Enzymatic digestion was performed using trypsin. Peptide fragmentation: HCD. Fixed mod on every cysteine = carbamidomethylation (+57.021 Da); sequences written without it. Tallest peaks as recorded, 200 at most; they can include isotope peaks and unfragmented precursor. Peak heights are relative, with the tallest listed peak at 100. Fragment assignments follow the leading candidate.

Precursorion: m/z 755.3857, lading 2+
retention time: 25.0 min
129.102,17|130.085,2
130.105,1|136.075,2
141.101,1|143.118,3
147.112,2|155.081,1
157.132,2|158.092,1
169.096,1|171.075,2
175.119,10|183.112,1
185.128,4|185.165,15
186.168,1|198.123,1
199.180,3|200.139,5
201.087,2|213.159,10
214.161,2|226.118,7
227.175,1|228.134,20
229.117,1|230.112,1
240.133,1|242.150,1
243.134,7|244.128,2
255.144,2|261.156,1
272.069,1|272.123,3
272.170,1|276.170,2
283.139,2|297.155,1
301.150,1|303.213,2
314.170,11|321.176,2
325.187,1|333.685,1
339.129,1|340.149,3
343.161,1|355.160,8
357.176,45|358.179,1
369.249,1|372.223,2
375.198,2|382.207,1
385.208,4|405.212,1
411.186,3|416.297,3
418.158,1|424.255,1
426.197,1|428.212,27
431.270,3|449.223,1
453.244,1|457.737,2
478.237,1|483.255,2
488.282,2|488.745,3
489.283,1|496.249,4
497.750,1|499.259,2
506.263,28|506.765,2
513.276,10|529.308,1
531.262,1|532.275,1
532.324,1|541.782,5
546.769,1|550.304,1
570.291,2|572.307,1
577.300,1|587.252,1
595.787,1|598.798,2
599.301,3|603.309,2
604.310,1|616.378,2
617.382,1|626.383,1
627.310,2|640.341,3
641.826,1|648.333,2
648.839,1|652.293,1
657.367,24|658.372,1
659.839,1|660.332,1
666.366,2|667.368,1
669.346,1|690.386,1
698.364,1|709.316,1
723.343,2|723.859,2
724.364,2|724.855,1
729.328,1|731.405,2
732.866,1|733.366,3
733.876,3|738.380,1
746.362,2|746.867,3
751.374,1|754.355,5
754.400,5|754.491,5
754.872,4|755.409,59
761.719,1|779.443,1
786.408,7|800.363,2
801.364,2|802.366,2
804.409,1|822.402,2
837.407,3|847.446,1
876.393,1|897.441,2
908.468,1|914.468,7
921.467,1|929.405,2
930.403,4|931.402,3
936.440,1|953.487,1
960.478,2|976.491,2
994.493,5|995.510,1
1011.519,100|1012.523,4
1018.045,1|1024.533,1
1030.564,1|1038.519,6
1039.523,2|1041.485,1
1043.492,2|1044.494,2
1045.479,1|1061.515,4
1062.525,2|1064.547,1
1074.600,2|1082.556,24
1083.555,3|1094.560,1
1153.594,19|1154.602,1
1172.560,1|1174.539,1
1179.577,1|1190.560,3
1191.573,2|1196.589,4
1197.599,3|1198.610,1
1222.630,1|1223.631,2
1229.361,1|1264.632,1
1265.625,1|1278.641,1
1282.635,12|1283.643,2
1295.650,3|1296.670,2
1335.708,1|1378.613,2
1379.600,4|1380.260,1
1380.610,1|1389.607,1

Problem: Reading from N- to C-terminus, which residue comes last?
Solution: R = arginine.

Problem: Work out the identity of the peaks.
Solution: y(1) = 175.119; y(2) = 303.213; y(3) = 431.270; y(5) = 657.367; y(6) = 786.408; y(7) = 914.468; y(7)++ = 457.737; y(8) = 1011.519; y(8)++ = 506.263; y(9) = 1082.556; y(9)++ = 541.782; y(10) = 1153.594; y(10)++ = 577.300; y(11) = 1282.635; y(11)++ = 641.826; y(12)++ = 698.364; b(2) = 228.134; b(3) = 357.176; b(4) = 428.212; b(7) = 724.364; y(1)-NH3 = 158.092; y(5)-NH3 = 640.341; y(7)-NH3 = 897.441; y(7)-NH3++ = 449.223; y(8)-NH3 = 994.493; y(8)-NH3++ = 497.750; y(9)-H2O = 1064.547; y(11)-H2O = 1264.632; a(2) = 200.139; parent-NH3++ = 746.867; int. AP-CO = 141.101; int. AP = 169.096; int. PQ-CO = 198.123; int. EA = 201.087; int. PQ = 226.118; int. AAP = 240.133; int. IE = 243.134; int. EAA = 272.123; int. APQ = 297.155; int. IEA = 314.170; int. PQE = 355.160; int. IEAA = 385.208; int. APQE = 426.197; int. PEQK = 483.255; int. PQEPEQ = 709.316; b(3) 13C = 358.179; y(8)++ 13C = 506.765; y(5) 13C = 658.372; y(8) 13C = 1012.523; y(9) 13C = 1083.555; y(10) 13C = 1154.602; y(11)-H2O 13C = 1265.625; y(11) 13C = 1283.643

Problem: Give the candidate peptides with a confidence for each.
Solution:
  (+43.01)-AIEAAPQEPEQKR [0.99]

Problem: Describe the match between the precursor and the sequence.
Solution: The m/z calculates to 755.3864, so the error is -1.0 ppm.